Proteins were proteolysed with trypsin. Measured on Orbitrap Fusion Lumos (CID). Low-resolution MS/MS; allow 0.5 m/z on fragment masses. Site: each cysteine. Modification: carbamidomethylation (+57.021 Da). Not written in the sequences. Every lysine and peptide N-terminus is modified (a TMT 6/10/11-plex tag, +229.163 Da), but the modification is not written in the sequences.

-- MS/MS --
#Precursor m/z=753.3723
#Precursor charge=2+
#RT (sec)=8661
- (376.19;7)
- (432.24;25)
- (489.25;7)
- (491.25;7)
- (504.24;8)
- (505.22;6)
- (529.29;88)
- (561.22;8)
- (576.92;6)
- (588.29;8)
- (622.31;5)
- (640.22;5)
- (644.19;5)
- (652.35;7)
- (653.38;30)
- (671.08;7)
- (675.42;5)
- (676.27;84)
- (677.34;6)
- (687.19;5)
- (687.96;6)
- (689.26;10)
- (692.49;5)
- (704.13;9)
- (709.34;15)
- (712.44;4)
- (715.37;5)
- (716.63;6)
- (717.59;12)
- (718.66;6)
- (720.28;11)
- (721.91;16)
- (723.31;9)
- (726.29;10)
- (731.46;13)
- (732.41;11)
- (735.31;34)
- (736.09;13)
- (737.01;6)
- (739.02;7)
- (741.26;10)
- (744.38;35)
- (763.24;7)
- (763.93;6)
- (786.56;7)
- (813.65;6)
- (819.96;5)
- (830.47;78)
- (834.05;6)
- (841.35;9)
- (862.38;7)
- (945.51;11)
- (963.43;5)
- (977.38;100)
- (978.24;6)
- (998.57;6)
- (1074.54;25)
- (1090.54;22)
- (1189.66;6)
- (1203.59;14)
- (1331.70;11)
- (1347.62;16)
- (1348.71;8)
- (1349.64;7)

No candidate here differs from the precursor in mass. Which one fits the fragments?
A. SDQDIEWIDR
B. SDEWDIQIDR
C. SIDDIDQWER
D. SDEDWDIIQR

(D)

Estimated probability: 99%
Peaks accounted for: 432.24 [b2], 529.29 [y4], 561.22 [b3], 676.27 [b4], 677.34 [b4 M+1], 744.38 [precursor-H2O^2], 830.47 [y6], 862.38 [b5], 945.51 [y7], 977.38 [b6], 978.24 [b6 M+1], 1074.54 [y8], 1090.54 [b7], 1189.66 [y9], 1203.59 [b8], 1331.70 [b9]